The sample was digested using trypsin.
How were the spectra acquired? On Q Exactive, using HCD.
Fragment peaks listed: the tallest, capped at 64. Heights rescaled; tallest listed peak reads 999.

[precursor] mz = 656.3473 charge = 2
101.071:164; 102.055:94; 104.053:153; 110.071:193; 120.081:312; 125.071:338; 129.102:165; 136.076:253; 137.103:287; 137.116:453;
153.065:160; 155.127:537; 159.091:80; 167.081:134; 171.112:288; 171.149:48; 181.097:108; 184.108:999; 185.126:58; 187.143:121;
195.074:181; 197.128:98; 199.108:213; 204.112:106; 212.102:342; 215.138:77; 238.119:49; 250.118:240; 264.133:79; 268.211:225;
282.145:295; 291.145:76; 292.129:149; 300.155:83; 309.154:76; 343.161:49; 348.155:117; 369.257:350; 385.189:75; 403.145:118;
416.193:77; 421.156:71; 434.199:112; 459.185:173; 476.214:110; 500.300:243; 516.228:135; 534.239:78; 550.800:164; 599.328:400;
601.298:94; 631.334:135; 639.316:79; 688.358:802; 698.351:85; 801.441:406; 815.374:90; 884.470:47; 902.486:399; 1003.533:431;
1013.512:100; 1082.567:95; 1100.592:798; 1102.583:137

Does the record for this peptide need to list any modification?
Yes, it bears a heavy SILAC label on K12.

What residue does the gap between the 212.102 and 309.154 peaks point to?
The interval measures 97.052 and matches proline (P), residue mass 97.053.

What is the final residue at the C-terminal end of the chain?
K (lysine).

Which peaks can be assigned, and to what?
y(1) (155.13); y(2) (268.21); y(3) (369.26); y(4) (500.30); y(5) (631.33); y(6) (688.36); y(7) (801.44); y(8) (902.49); y(9) (1003.53); y(10) (1100.59); y(10)^2+ (550.80); y(11)^2+ (599.33); b(2) (212.10); b(3) (309.15); y(1)-18 (137.12); y(8)-18 (884.47); y(10)-18 (1082.57); b(2)-17 (195.07); b(3)-18 (291.15); b(3)-17 (292.13); a(2) (184.11); internal IG (171.11); internal PT-18 (181.10); internal TI-28 (187.14); internal TI-18 (197.13); internal PT (199.11); internal TI (215.14); internal PTT-18 (282.15); internal PTT (300.16); internal GMMT (421.16); internal PTTIGM (601.30); imm M (104.05)

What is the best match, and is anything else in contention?
NPPTTIGMMTLK(+8)
Conf.: very high, 99%